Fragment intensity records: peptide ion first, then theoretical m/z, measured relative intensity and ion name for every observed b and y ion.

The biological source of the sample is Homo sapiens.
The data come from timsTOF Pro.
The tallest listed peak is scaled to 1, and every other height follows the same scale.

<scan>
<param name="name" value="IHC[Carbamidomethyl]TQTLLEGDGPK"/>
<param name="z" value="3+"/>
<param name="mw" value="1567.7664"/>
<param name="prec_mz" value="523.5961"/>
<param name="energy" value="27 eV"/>
<mass_to_charge>715.362 602.278 371.171 741.335 473.235 828.446 411.181 320.647 512.229 301.187 416.214 358.185 854.419 244.166 548.776 251.150 640.287 929.494 967.503</mass_to_charge>
<intensity>1.000 0.692 0.616 0.545 0.441 0.325 0.316 0.299 0.299 0.260 0.234 0.212 0.212 0.195 0.172 0.169 0.164 0.164 0.158</intensity>
<ann>"y7" "y6" "b6(2+)" "b6" "y5" "y8" "b3" "b5(2+)" "b4" "y3" "y4" "y7(2+)" "b7" "y2" "b9(2+)" "b2" "b5" "y9" "b8"</ann>
</scan>

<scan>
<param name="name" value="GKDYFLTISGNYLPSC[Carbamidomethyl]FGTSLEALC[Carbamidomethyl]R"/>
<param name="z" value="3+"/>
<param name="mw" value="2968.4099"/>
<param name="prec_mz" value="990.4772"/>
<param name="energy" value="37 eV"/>
<mass_to_charge>1082.552 611.282 749.345 1073.009 1061.501 519.271 972.951 648.313 805.887 680.333 448.234 848.429 825.414 1006.499 949.477 1016.467 828.917 736.875 938.498 1153.567 1123.533 577.287 761.397 1497.682 724.366 1359.658</mass_to_charge>
<intensity>1.000 0.776 0.750 0.741 0.664 0.655 0.604 0.552 0.552 0.526 0.509 0.466 0.457 0.448 0.440 0.422 0.379 0.354 0.233 0.216 0.190 0.181 0.103 0.095 0.086 0.086</intensity>
<ann>"b10" "b5" "y13(2+)" "y19(2+)" "b19(2+)" "y4" "y17(2+)" "y5" "y14(2+)" "b12(2+)" "y3" "y7" "b7" "y9" "y8" "y18(2+)" "b15(2+)" "b13(2+)" "b8" "y10" "y20(2+)" "y10(2+)" "y6" "y13" "b6" "b12"</ann>
</scan>

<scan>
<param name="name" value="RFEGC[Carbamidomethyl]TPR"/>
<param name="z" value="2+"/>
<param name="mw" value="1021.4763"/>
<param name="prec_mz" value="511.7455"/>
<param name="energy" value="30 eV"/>
<mass_to_charge>433.219 866.383 719.314 304.177 490.241 590.271 272.172 751.319</mass_to_charge>
<intensity>1.000 0.537 0.479 0.405 0.397 0.380 0.281 0.091</intensity>
<ann>"b3" "y7" "y6" "b2" "b4" "y5" "y2" "b6"</ann>
</scan>

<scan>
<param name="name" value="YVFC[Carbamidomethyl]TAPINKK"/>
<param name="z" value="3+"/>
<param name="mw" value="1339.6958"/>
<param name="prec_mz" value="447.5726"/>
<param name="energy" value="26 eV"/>
<mass_to_charge>599.388 389.251 300.197 410.207 670.425 539.789 502.335 771.472 931.503</mass_to_charge>
<intensity>1.000 0.668 0.475 0.286 0.258 0.212 0.194 0.152 0.046</intensity>
<ann>"y5" "y3" "y5(2+)" "b3" "y6" "y9(2+)" "y4" "y7" "y8"</ann>
</scan>

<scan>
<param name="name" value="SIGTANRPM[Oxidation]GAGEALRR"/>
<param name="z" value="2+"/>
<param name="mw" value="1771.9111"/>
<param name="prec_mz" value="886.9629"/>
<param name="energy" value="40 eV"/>
<mass_to_charge>701.405 829.464 700.374 1258.584 1073.552 515.341 944.462</mass_to_charge>
<intensity>1.000 1.000 0.965 0.509 0.404 0.386 0.386</intensity>
<ann>"y6" "y8" "b7" "b13" "y10" "y4" "b9"</ann>
</scan>

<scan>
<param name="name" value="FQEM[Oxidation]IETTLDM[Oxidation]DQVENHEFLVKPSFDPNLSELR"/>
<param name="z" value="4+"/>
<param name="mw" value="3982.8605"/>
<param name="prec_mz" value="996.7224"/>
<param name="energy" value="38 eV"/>
<mass_to_charge>552.212 895.387 1136.074 637.822 1185.499 276.134 943.484 288.203 794.339 1249.637 665.296 701.870 828.457 1111.964 1274.638 1109.518 731.405 405.177 1242.041 1291.575</mass_to_charge>
<intensity>1.000 0.715 0.543 0.457 0.431 0.414 0.405 0.396 0.396 0.396 0.379 0.379 0.371 0.250 0.250 0.224 0.207 0.190 0.095 0.095</intensity>
<ann>"b4" "b7" "y19(2+)" "y11(2+)" "b19(2+)" "b2" "y8" "y2" "b6" "y21(2+)" "b5" "y12(2+)" "y7" "b18(2+)" "y11" "b9" "y6" "b3" "b20(2+)" "b21(2+)"</ann>
</scan>

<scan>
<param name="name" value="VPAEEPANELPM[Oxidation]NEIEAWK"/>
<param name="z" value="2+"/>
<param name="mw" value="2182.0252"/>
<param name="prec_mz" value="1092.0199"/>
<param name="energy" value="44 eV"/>
<mass_to_charge>397.208 526.251 1050.510 1133.530 533.272 1246.614 694.341 775.398 1147.563</mass_to_charge>
<intensity>1.000 0.720 0.693 0.667 0.360 0.320 0.160 0.133 0.133</intensity>
<ann>"b4" "b5" "b10" "y9" "y4" "y10" "b7" "y6" "b11"</ann>
</scan>

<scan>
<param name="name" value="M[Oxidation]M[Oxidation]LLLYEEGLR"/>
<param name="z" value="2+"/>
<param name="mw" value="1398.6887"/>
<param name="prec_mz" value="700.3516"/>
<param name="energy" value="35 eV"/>
<mass_to_charge>879.457 345.224 766.373 408.162 1105.625 521.246 634.330 295.078 603.310 474.267 992.541</mass_to_charge>
<intensity>1.000 0.967 0.902 0.717 0.707 0.652 0.641 0.620 0.478 0.261 0.141</intensity>
<ann>"y7" "y3" "y6" "b3" "y9" "b4" "b5" "b2" "y5" "y4" "y8"</ann>
</scan>

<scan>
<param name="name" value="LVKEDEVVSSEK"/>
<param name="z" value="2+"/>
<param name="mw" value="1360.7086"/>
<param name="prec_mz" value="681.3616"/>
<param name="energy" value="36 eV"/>
<mass_to_charge>549.288 648.356 1021.468 276.155 450.219 1086.568 363.187 777.399 470.297 892.426 813.435 999.536 714.367 912.504 585.324 1149.563 1248.632</mass_to_charge>
<intensity>1.000 0.550 0.535 0.504 0.488 0.411 0.380 0.364 0.333 0.295 0.209 0.202 0.186 0.155 0.109 0.093 0.085</intensity>
<ann>"y5" "y6" "y9" "y2" "y4" "b10" "y3" "y7" "b4" "y8" "b7" "b9" "b6" "b8" "b5" "y10" "y11"</ann>
</scan>

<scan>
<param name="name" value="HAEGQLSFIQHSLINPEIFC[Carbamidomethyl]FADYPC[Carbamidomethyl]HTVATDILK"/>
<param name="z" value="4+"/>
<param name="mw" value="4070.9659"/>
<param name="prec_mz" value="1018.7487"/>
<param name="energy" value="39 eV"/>
<mass_to_charge>668.326 624.810 781.410 1328.137 1199.066 1235.105 1256.088 627.829 660.393 724.868 1312.630 838.431 1161.570 1254.651 1417.714 1270.623 759.461 951.479 802.393 1458.195 488.308 860.509 870.410 1086.019 723.342 373.281 636.310 709.361 1111.553</mass_to_charge>
<intensity>1.000 0.987 0.922 0.896 0.844 0.805 0.805 0.792 0.792 0.753 0.727 0.701 0.675 0.675 0.675 0.636 0.624 0.597 0.584 0.559 0.390 0.364 0.351 0.351 0.338 0.299 0.156 0.156 0.130</intensity>
<ann>"b12(2+)" "b11(2+)" "b14(2+)" "b23(2+)" "y20(2+)" "b21(2+)" "y21(2+)" "y11(2+)" "y6" "b13(2+)" "y22(2+)" "b15(2+)" "b20(2+)" "y11" "y12" "b22(2+)" "y7" "b17(2+)" "y14(2+)" "b25(2+)" "y4" "y8" "b8" "y18(2+)" "b7" "y3" "b6" "y12(2+)" "b10"</ann>
</scan>